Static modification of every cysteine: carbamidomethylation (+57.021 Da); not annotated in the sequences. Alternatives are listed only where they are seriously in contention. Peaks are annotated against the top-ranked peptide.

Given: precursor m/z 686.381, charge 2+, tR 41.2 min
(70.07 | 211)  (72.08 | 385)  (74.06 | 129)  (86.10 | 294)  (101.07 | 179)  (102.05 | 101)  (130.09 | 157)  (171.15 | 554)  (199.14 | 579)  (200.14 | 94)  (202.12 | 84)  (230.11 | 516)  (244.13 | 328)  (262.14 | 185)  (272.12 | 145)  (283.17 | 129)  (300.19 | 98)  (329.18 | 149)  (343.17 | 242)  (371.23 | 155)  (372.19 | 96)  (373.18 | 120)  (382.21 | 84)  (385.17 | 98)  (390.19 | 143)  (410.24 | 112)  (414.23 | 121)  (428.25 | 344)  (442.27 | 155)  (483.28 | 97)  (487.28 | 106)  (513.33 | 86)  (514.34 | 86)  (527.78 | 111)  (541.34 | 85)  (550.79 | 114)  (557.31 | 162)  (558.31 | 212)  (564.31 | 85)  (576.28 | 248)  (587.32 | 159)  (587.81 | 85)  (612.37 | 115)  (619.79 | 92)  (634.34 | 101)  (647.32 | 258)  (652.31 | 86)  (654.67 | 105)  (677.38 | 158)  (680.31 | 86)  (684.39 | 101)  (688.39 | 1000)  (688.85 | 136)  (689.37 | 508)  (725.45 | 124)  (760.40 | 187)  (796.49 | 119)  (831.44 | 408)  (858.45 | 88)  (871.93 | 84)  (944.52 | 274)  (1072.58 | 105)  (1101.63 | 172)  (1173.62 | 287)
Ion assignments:
immonium V 72.08
immonium T 74.06
immonium L/I 86.10
immonium Q 101.07
y(1)-NH3 130.09
a(2) 171.15
b(2) 199.14
int. TQ 230.11
y(2)-H2O 244.13
y(2) 262.14
b(3) 300.19
int. VTQ 329.18
y(3)-H2O 372.19
y(3) 390.19
b(4)-H2O 410.24
int. TQLA 414.23
b(4) 428.25
int. VTQL 442.27
y(9)-H2O²⁺ 527.78
b(5) 541.34
y(4) 576.28
y(10)²⁺ 587.32
b(6) 612.37
y(5) 647.32
prec-H2O²⁺ 677.38
b(7) 725.45
y(6) 760.40
b(8) 796.49
y(7) 831.44
y(8) 944.52
y(9) 1072.58
y(10) 1173.62
Best candidate: VVTQLALAWQDK - confident
Modified residues: none; Molecular formula: C63H102N16O18; Cleavages seen: 9 of 11; From protein: Recombination-associated protein RdgC (rdgC, A0A7L9GN01); Protein's organism: Pseudomonas taiwanensis; Precursor neutral mass: 1370.747 Da; Order not fixed by the main ion series: D11-K12

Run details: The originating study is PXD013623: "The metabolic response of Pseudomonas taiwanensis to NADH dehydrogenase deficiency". The sample was prepared from Pseudomonas taiwanensis. Experimental condition: strain: VLB120; material: cells. Proteins were cut into peptides with trypsin. Mass spectrometer: 6550 iFunnel Q-TOF LC/MS.